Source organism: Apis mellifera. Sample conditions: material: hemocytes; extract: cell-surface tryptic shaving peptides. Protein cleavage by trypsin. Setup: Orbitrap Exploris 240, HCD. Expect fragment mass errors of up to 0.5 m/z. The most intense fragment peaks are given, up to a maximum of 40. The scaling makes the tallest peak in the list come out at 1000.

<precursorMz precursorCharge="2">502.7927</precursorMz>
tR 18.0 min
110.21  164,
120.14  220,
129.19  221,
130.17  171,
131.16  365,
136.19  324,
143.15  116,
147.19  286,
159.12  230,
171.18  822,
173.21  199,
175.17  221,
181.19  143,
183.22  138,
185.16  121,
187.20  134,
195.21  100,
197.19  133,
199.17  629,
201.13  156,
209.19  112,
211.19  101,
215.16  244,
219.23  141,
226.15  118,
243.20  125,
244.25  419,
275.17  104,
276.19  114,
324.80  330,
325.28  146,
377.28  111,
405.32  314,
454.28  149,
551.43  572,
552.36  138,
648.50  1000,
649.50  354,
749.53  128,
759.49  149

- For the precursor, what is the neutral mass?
  1003.571 Da, which is the difference m/z − 1.00728 multiplied by 2.

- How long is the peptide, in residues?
  A total of 10 residues.

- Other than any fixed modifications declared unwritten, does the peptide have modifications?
  No, none.

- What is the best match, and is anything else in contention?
  SAPTPPPLPK - 99%

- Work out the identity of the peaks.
  y1: 147.19
y2: 244.25
y5: 551.43
y6: 648.50
y6 2+: 324.80
y7: 749.53
b2: 159.12
y1-H2O: 129.19
y2-H2O: 226.15
a2: 131.16
b5 or y4: 454.28
y5 isotope: 552.36
y6 isotope: 649.50

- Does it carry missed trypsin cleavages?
  Count: 0.

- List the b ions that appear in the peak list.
  b2.

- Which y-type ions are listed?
  y1, y2, y5, y6 and y7.